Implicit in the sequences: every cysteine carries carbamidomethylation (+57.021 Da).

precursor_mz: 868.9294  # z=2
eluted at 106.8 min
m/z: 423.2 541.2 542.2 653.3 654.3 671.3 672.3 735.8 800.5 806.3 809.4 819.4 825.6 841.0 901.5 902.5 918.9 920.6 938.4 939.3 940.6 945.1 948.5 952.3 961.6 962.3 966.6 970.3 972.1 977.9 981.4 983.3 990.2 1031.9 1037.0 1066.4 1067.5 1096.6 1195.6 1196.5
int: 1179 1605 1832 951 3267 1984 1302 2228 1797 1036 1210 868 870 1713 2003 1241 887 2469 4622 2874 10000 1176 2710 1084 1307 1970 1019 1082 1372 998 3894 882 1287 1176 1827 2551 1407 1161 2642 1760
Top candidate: DNLSGALKPSLVCDFT
Posterior probability: 99%
Theoretical neutral mass: 1735.8451 Da
Neutral mass: 1735.844 Da
Order not shown by the fragments: D1-L7, P9-S10, C13-T16
Annotation:
938.4,y8
654.3,y12²⁺ or b7-NH3
939.3,y8 M+1
1195.6,b12
1066.4,y9
671.3,b7
542.2,y4
1196.5,b12 M+1
541.2,b6-NH3
1067.5,y9 M+1
1096.6,b11
653.3,b7-H2O
983.3,b10

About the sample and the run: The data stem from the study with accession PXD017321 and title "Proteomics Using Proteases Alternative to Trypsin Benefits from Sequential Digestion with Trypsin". Organism(s): Schizosaccharomyces pombe OY26. The study compares proteases alternative to trypsin (elastase, AspN, GluC, chymotrypsin, proteinase K), alone or in sequential digestion with trypsin, for protein identification and sequence coverage in fission yeast whole cell lysates. The runs deposited here are replicate digests of one lysate with AspN or GluC. Recorded for this sample: strain: oy26; material: whole cell lysate; extract: in-gel digest with AspN. Protease used: Asp-N. Tandem mass spectra were obtained on LTQ Orbitrap Elite by means of CID fragmentation. Fragment masses are of low resolution, good to about 0.5 m/z.